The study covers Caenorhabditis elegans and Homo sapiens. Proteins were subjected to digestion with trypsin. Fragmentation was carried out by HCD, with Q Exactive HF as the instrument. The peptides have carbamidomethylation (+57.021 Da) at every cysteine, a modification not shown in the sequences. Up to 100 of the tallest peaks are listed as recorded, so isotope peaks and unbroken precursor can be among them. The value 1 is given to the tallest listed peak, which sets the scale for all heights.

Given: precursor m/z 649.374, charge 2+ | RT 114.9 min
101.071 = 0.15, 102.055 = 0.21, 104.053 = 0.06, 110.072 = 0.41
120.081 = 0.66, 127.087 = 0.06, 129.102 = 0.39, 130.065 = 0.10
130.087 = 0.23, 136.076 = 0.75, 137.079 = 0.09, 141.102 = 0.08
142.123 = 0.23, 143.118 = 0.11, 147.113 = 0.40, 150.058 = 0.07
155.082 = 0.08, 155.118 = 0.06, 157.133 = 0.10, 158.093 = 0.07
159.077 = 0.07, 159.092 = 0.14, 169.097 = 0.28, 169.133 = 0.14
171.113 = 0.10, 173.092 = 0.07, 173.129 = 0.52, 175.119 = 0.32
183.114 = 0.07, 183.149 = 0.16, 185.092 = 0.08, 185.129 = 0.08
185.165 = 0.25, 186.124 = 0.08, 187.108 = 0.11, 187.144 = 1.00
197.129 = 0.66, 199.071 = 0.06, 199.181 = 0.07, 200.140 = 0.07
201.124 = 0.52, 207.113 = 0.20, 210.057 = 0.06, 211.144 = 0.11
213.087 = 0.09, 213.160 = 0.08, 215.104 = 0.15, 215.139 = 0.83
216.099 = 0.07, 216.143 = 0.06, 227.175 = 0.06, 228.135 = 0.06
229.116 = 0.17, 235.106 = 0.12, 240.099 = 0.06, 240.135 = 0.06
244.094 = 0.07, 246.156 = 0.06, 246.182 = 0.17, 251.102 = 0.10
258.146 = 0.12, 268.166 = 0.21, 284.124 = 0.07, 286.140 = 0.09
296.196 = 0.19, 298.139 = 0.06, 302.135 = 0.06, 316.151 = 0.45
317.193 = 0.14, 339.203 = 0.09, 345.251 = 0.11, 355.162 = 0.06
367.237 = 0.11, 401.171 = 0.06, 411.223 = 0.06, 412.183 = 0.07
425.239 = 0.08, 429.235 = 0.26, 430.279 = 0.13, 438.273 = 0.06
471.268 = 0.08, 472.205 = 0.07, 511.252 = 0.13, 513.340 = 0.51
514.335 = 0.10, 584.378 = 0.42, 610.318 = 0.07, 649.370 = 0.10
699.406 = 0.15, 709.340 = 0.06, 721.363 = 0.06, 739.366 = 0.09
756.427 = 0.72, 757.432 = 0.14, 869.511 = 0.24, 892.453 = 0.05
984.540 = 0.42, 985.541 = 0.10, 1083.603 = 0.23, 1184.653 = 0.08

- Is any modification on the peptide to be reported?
  Nope.

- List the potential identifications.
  {"ITVDLGDAPAVVK": "near certain"}

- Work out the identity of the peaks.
  129.102 y1-H2O; 130.087 y1-NH3; 147.113 y1; 187.144 a2; 197.129 b2-H2O; 215.139 b2; 216.143 b2 iso1; 240.135 int APA; 244.094 int GDA; 246.182 y2; 268.166 int PAV; 284.124 int DAP; 286.140 int DLG; 296.196 b3-H2O; 298.139 int TVD-H2O; 316.151 int TVD; 339.203 int APAV; 345.251 y3; 355.162 int DAPA; 367.237 int PAVV; 411.223 b4-H2O; 429.235 b4; 513.340 y5; 584.378 y6; 649.370 p^2; 699.406 y7; 756.427 y8; 757.432 y8 iso1; 869.511 y9; 984.540 y10; 985.541 y10 iso1; 1083.603 y11; 1184.653 y12

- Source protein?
  Laminin-like protein epi-1 (epi-1, Q21313, Caenorhabditis elegans), residues 2764 to 2776 (other genes whose proteins hold it: 1).

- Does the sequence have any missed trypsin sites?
  No, none.

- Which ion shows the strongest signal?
  m/z 187.144 is due to a2, that is, the first 2 residues (IT), charge 1+, minus CO.